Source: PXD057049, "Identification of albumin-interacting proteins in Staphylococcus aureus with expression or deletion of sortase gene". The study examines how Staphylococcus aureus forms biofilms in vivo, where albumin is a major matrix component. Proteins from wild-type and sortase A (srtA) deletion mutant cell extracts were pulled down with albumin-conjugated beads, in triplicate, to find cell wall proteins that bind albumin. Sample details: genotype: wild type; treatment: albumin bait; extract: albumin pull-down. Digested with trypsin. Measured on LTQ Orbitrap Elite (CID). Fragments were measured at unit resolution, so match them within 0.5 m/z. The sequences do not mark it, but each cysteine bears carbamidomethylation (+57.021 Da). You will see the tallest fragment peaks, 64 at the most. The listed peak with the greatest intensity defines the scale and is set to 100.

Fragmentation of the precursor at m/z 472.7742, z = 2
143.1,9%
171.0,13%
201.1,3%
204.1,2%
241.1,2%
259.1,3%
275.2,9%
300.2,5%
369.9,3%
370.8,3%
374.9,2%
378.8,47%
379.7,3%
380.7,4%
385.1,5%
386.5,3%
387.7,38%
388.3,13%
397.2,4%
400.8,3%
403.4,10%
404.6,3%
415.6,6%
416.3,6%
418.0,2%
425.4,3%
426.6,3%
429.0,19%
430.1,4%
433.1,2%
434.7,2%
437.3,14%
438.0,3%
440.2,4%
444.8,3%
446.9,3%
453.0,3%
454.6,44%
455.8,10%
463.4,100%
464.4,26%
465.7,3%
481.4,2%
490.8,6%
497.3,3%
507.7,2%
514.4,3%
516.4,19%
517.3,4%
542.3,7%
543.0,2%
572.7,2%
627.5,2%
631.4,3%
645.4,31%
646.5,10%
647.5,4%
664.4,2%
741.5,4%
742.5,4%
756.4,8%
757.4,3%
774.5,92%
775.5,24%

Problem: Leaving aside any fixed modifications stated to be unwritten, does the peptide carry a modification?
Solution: No, nothing to report.

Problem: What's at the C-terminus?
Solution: It is lysine (K).

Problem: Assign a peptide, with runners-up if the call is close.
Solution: AVEEIKAGK
Assignment confidence: confident

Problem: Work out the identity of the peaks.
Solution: 143.1: a2, 171.0: b2, 204.1: y2, 275.2: y3, 300.2: b3, 378.8: y7-18^2, 387.7: y7^2, 403.4: y4, 404.6: y4 isotope, 437.3: y8^2, 463.4: precursor-18^2, 516.4: y5, 517.3: y5 isotope, 542.3: b5, 627.5: y6-18, 645.4: y6, 646.5: y6 isotope, 741.5: b7, 756.4: y7-18, 774.5: y7, 775.5: y7 isotope